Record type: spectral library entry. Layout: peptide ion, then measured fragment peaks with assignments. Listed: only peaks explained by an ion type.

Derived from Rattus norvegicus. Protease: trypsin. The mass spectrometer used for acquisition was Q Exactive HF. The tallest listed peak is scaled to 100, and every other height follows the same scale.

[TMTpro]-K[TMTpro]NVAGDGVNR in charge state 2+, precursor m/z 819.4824
175.119,3(y1) 272.135,1(y2-NH3) 445.252,21(y4)
597.360,1(b6++) 688.339,1(y7) 737.518,1(b1)
787.406,1(y8) 810.477,2(parent-H2O++) 901.449,2(y9)
950.626,1(b3) 1021.666,1(b4) 1193.713,9(b6)
1637.957,100(parent)
Confidence: confident, 99%

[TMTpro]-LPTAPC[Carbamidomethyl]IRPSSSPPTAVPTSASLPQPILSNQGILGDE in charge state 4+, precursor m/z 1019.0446
148.060,3(y1) 171.113,3(internal AV) 181.097,1(internal PT-H2O)
183.149,2(internal LP-CO) 199.108,2(internal PT) 211.144,1(internal LP)
226.119,6(internal PQ) 263.087,4(y2) 268.129,4(internal PTS-H2O)
286.140,4(internal PTS) 305.214,2(tag ion) 320.109,2(y3)
324.228,1(internal PIL) 357.178,2(internal PTSA) 367.198,1(internal PTAP)
390.304,3(a1) 418.299,18(b1) 433.192,5(y4)
436.257,4(internal LPQP) 444.209,2(internal PTSAS) 466.266,1(internal PPTAV)
549.340,3(internal PQPIL) 557.292,1(internal PTSASL) 616.398,2(b3)
636.373,1(internal PQPILS) 653.364,2(internal PILSNQ) 669.425,1(b4-H2O)
687.436,7(b4) 1213.705,3(b8) 1255.653,3(y12)
1480.767,4(y14) 1484.823,2(b11) 1543.860,2(a12)
1553.844,8(b12-H2O) 1571.854,24(b12) 1839.017,1(a15)
1848.995,6(b15-H2O) 1867.008,11(b15) 1910.050,6(a16)
1920.034,9(b16-H2O) 1938.044,58(b16) 2009.119,8(a17)
2019.102,3(b17-H2O) 2037.110,100(b17) 2134.168,1(b18)
2235.214,2(b19) 2375.271,1(b21-H2O) 2393.283,3(b21)
2462.305,7(b22-H2O) 2480.315,7(b22) 2565.405,1(a23)
2575.389,5(b23-H2O) 2593.399,4(b23) 2818.514,1(b25)
Confidence: confident, 99%

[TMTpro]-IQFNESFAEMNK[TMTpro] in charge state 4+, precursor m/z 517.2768
120.081,100(immonium F) 173.092,2(internal AE-CO) 191.118,4(internal FA-CO)
201.087,6(internal AE) 207.113,7(internal SF-CO) 216.098,1(internal NE-CO)
217.097,3(internal SF-H2O) 219.113,3(internal FA) 226.082,3(internal NE-H2O)
235.108,6(internal SF) 244.093,6(internal NE) 246.091,1(internal MN)
262.119,6(internal FN) 305.215,26(tag ion) 306.145,2(internal SFA)
313.115,6(internal NES-H2O) 331.125,2(internal NES) 348.155,2(internal FAE)
390.304,10(a1) 391.161,2(internal FNE) 418.299,42(b1)
451.320,35(y1) 546.357,49(b2) 548.337,10(y2-NH3)
565.363,29(y2) 665.431,3(a3) 676.399,3(b3-NH3)
679.377,3(y3-NH3) 693.426,19(b3) 696.404,10(y3)
790.441,1(b4-NH3) 807.473,10(b4) 825.445,4(y4)
879.459,1(y5-NH3) 896.483,3(y5) 936.511,12(b5)
995.548,1(a6) 1006.518,8(b6-NH3) 1023.544,9(b6)
Confidence: confident, 99%

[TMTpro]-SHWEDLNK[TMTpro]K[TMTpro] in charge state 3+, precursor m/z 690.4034
110.071,8(immonium H) 159.092,3(immonium W) 305.215,14(tag ion)
364.252,2(a1) 392.247,13(b1) 451.320,15(y1)
501.310,5(a2) 511.295,3(b2-H2O) 529.305,14(b2)
687.389,6(a3) 715.384,6(b3) 844.427,11(b4)
883.621,4(y2) 959.454,31(b5) 997.666,7(y3)
1072.539,7(b6) 1110.750,16(y4) 1186.580,8(b7)
1225.775,6(y5) 1354.820,10(y6) 1540.899,13(y7)
1618.883,7(b8) 1677.958,11(y8) 2069.198,100(parent)
Confidence: confident, 99%